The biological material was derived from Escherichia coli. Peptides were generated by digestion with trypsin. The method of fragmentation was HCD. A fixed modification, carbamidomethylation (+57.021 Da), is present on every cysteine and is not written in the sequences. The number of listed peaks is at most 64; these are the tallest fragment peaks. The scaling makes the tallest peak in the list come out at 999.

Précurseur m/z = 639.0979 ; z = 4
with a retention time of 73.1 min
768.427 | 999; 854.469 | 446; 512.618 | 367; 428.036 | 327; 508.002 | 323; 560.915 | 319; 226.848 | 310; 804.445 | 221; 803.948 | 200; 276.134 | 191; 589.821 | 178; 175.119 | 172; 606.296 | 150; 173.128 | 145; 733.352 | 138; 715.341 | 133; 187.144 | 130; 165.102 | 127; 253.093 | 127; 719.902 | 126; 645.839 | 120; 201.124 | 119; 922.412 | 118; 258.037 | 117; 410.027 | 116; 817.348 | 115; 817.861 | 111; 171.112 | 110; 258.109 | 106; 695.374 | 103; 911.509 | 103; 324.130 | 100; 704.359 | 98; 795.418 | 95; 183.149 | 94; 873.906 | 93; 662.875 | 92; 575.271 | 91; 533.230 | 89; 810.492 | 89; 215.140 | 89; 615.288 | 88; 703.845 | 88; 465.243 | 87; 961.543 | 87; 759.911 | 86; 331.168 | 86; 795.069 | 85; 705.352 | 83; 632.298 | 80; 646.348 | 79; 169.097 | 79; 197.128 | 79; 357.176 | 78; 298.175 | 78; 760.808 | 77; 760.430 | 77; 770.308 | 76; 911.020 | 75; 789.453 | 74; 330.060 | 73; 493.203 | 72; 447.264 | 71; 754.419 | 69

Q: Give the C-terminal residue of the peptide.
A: It is lysine (K).

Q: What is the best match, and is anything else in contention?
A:
1. FQQEVTITAPNGLHTRPAAQFVK (prob. 99%)

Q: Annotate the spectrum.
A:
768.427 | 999 y14^2; 854.469 | 446 y16^2; 512.618 | 367 y14^3; 428.036 | 327 unassigned; 508.002 | 323 unassigned; 560.915 | 319 unassigned; 226.848 | 310 unassigned; 804.445 | 221 y15^2 iso1; 803.948 | 200 y15^2; 276.134 | 191 b2; 589.821 | 178 unassigned; 175.119 | 172 unassigned; 606.296 | 150 unassigned; 173.128 | 145 unassigned; 733.352 | 138 b6; 715.341 | 133 b6-H2O; 187.144 | 130 unassigned; 165.102 | 127 unassigned; 253.093 | 127 unassigned; 719.902 | 126 y13^2; 645.839 | 120 unassigned; 201.124 | 119 unassigned; 922.412 | 118 unassigned; 258.037 | 117 unassigned; 410.027 | 116 unassigned; 817.348 | 115 unassigned; 817.861 | 111 unassigned; 171.112 | 110 unassigned; 258.109 | 106 unassigned; 695.374 | 103 unassigned; 911.509 | 103 unassigned; 324.130 | 100 unassigned; 704.359 | 98 unassigned; 795.418 | 95 y15-NH3^2; 183.149 | 94 unassigned; 873.906 | 93 unassigned; 662.875 | 92 y12^2; 575.271 | 91 unassigned; 533.230 | 89 b4; 810.492 | 89 unassigned; 215.140 | 89 unassigned; 615.288 | 88 b5-NH3; 703.845 | 88 unassigned; 465.243 | 87 unassigned; 961.543 | 87 y18^2; 759.911 | 86 y14-NH3^2; 331.168 | 86 unassigned; 795.069 | 85 unassigned; 705.352 | 83 a6; 632.298 | 80 b5; 646.348 | 79 y6-NH3; 169.097 | 79 unassigned; 197.128 | 79 y3^2; 357.176 | 78 internal-QEV; 298.175 | 78 unassigned; 760.808 | 77 unassigned; 760.430 | 77 y7; 770.308 | 76 unassigned; 911.020 | 75 y17^2; 789.453 | 74 unassigned; 330.060 | 73 unassigned; 493.203 | 72 unassigned; 447.264 | 71 unassigned; 754.419 | 69 unassigned

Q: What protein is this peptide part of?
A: Phosphocarrier protein HPr (ptsH, P0AA06), residues 2 to 24.

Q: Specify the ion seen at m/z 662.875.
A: m/z 662.875 is labelled y12^2, which refers to the last 12 residues (GLHTRPAAQFVK), charge 2+.

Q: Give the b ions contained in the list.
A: b2, b4, b5 and b6.